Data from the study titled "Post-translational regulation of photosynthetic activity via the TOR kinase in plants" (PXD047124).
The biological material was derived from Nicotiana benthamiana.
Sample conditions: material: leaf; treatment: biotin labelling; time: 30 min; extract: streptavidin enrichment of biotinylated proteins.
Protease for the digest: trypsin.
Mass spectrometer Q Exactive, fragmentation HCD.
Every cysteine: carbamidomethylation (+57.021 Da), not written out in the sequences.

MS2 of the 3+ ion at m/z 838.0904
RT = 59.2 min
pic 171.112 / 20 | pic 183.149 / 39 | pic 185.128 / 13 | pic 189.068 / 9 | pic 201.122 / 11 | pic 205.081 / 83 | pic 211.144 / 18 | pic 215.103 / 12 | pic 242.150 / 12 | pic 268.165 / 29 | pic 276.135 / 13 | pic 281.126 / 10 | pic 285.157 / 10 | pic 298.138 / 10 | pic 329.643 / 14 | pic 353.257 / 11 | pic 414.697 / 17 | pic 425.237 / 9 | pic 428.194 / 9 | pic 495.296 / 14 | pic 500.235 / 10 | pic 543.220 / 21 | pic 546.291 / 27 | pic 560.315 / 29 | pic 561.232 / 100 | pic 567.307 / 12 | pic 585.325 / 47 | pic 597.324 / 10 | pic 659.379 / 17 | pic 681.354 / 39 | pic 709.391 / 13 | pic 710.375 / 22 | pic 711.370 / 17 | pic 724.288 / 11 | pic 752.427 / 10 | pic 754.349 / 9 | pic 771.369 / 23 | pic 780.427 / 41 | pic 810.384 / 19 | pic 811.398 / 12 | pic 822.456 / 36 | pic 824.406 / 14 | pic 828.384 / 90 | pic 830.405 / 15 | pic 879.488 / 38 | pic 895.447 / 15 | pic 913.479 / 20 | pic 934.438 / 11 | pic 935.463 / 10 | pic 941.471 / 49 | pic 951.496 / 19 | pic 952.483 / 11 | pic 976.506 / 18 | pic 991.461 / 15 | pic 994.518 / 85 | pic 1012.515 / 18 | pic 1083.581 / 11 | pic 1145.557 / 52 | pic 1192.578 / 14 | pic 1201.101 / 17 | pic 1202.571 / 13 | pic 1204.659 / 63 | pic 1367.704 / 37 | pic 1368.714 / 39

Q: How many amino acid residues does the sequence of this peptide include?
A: 26 amino acid residues.

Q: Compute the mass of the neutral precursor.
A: The value is 2511.249 Da, the product of (m/z − 1.00728) and 3.

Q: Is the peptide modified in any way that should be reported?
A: None.

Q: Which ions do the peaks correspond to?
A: 561.23 int(PGGSFD); 994.52 b11; 205.08 y2; 1204.66 b13; 1145.56 y12; 585.33 y6; 780.43 b9; 681.35 b8; 1368.71 b14 iso1; 879.49 b10; 1367.70 b14; 268.17 int(GPL); 171.11 b2; 976.51 b11-H2O; 991.46 y10; 495.30 b6; 567.31 y6-H2O; 242.15 int(GLA); 934.44 y9; 752.43 a9; 285.16 b4; 425.24 int(VDPL)

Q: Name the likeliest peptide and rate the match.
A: VAGGPLGEVVDPLYPGGSFDPLGLAD
Match confidence: 99%

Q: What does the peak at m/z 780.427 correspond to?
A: That's b9 at m/z 780.427, in other words the first 9 residues (VAGGPLGEV), charge 1+.

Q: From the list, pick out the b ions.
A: b2, b4, b6, b8, b9, b10, b11, b13 and b14.

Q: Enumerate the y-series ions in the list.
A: y2, y6, y9, y10 and y12.